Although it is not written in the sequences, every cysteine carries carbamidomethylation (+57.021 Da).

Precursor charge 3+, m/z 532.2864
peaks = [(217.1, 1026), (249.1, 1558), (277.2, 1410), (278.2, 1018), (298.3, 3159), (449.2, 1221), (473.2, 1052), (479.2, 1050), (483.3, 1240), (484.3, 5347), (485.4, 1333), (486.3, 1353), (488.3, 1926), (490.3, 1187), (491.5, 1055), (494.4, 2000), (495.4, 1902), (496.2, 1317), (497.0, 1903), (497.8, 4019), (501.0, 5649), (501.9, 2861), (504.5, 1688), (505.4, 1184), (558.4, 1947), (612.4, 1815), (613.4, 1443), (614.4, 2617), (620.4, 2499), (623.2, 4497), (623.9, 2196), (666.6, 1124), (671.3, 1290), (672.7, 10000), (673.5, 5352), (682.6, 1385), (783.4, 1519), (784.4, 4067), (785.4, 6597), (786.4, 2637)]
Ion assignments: 298.3 y2; 484.3 y4; 620.4 y5; 783.4 y6; 501.0 y8 2+; 623.2 y10 2+; 672.7 y11 2+; 449.2 y11 3+; 479.2 b4; 488.3 b8 2+; 485.4 y4 iso1
First choice: NK(+8)VEDAFYK(+8)GELR(+10)
Confidence in the match: near certain, 99%
Molecular formula: C52[13C]18H109N11[15N]8O22
Calculated monoisotopic mass: 1593.8361 Da
Error: +0.8 ppm
Bonds covered: 8 of 12
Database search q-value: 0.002
From protein: Mitochondrial transcription rescue factor 1 (MTRES1, Q9P0P8)
Location: 157-169
Measured neutral mass: 1593.837 Da
Stretches of unproven order: N1-K2, A6-F7, G10-E11, L12-R13

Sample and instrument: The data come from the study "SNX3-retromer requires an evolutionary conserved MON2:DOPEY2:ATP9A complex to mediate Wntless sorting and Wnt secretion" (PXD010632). Species sampled: Homo sapiens. Experimental condition: strain: RPE-1; material: cell lysate; extract: GFP nanotrap immunoprecipitation; silac channels: GFP (light), GFP-SNX3 (medium), GFP-SNX12 (heavy). Proteins were subjected to digestion with trypsin. Mass spectrometer LTQ Orbitrap Velos, fragmentation CID. Low-resolution MS/MS; allow 0.5 m/z on fragment masses.